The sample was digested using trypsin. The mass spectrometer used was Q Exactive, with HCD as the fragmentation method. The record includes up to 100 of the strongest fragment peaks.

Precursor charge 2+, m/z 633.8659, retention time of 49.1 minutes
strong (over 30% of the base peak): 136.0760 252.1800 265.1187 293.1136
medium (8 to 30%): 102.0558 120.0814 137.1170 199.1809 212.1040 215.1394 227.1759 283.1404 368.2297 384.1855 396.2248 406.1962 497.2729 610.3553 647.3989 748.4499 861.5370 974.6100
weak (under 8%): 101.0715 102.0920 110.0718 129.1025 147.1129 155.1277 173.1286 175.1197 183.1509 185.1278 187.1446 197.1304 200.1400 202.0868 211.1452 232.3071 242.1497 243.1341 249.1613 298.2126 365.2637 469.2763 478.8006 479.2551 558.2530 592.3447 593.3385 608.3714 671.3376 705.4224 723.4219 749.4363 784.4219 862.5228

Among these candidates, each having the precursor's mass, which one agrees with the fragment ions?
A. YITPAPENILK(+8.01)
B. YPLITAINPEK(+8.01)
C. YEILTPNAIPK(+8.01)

C, which is YEILTPNAIPK(+8.01).

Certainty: 99%
Fragment matches:
102.0558  imm(E)
136.0760  imm(Y)
137.1170  y(1)-H2O
155.1277  y(1)
183.1509  internal IP-CO
185.1278  internal AI
187.1446  internal LT-CO
197.1304  internal LT-H2O
199.1809  internal IL-CO
211.1452  internal IP
212.1040  internal PN
215.1394  internal LT
227.1759  internal IL
243.1341  internal EI
252.1800  y(2)
265.1187  a(2)
283.1404  internal PNA
293.1136  b(2)
365.2637  y(3)
384.1855  internal TPNA
396.2248  internal PNAI
406.1962  b(3)
478.8006  y(9)-H2O++
647.3989  y(6)
748.4499  y(7)
861.5370  y(8)
974.6100  y(9)